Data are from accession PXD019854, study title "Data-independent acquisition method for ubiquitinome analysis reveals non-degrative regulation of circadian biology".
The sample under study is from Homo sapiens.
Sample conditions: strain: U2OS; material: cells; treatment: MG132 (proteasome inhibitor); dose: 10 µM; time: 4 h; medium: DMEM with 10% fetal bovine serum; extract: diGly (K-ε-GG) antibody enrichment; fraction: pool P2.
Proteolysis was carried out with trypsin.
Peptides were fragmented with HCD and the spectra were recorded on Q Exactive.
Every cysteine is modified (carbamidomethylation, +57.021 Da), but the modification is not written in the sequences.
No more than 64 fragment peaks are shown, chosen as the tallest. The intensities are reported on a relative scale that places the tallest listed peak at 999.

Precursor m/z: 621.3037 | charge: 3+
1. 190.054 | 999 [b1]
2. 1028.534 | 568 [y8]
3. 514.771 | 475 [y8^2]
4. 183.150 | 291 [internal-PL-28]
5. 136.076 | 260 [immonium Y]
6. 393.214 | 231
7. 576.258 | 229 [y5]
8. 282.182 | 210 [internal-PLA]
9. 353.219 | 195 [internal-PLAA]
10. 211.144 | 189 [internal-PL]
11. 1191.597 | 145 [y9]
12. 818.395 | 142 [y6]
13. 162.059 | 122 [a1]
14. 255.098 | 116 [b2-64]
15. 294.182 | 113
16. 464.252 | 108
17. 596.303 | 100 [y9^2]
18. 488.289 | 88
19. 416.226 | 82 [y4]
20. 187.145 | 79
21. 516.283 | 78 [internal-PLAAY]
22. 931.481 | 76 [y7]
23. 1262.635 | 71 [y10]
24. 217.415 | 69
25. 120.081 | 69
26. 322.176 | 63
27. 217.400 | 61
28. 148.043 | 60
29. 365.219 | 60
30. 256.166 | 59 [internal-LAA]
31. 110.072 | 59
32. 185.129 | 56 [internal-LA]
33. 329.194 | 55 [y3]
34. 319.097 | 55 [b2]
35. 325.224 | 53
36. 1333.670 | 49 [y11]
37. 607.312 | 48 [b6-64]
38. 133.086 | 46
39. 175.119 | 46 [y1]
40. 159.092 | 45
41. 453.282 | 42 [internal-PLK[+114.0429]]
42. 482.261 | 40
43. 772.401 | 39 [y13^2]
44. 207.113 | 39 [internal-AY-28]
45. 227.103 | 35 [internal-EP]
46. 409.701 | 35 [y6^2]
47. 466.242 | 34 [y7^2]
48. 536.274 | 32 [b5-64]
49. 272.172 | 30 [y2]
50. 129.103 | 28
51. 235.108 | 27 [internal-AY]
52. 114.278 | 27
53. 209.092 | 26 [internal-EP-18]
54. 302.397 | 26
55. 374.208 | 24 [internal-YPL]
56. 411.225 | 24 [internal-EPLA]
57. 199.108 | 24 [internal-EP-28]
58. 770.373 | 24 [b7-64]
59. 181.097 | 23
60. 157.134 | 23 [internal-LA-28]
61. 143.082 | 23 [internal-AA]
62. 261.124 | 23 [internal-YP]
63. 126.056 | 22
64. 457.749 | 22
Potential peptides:
* [+42.0106]-M[+15.9949]EPLAAYPLK[+114.0429]CSGPR (99%)
Elemental formula: C80H128N22O25S2; Mass error: +1.6 ppm; Bonds covered: 13 of 14; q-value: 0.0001; From protein: Probable glutathione peroxidase 8 (GPX8, Q8TED1); Protein's organism: Homo sapiens; Residues whose order the peaks leave open: P3-L4